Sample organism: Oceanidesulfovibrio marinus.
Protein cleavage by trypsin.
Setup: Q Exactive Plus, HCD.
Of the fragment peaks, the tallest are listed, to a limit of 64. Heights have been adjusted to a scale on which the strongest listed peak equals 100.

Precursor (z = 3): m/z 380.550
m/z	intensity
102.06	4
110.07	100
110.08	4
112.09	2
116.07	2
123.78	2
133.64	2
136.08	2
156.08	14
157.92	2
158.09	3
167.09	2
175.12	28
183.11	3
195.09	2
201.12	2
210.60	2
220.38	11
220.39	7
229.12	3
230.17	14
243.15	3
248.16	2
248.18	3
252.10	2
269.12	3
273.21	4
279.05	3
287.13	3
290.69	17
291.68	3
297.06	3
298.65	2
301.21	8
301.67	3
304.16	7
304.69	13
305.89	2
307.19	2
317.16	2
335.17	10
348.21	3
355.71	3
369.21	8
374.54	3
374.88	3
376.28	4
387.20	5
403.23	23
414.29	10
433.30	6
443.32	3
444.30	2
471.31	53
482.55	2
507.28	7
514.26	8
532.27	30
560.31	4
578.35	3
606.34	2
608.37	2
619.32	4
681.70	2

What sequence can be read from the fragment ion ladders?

Converting the precursor at m/z 380.550 (3+) to neutral mass gives 1138.628 Da.

The y ladder begins at 19.018 (water plus a proton) and is read from the C-terminus:
y1 175.12: +156.10 = R
y2 304.16: +129.04 = E
y3 403.23: +99.07 = V
y4 532.27: +129.04 = E
Final y -> MH+: 607.37 = a stretch of undetermined residues

b series | from N-terminus | start H+ (1.007):
b1 301.21: +300.20 = A with the terminal +229.16
b2 414.29: +113.08 = L/I
b3 471.31: +57.02 = G
b4 608.37: +137.06 = H

Match: [TMT6plex]-ALGHEVER, calculated mass 1138.630 Da. The steps do not tell L from I, so the letters chosen there are not shown by the ladders.

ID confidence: 99%
Ion assignments: 102.06 imm(E); 110.07 imm(H); 112.09 imm(R-NH3); 158.09 y1-NH3; 167.09 GH-CO internal; 175.12 y1; 195.09 GH internal; 201.12 EV-CO internal; 229.12 EV internal; 230.17 intact tag; 273.21 a1; 287.13 y2-NH3; 301.21 b1; 304.16 y2; 304.69 b4(2+); 335.17 y5(2+); 369.21 b5(2+); 374.54 p-H2O(3+); 374.88 p-H2O(3+) isotope; 403.23 y3; 414.29 b2; 443.32 a3; 471.31 b3; 514.26 y4-H2O; 532.27 y4; 608.37 b4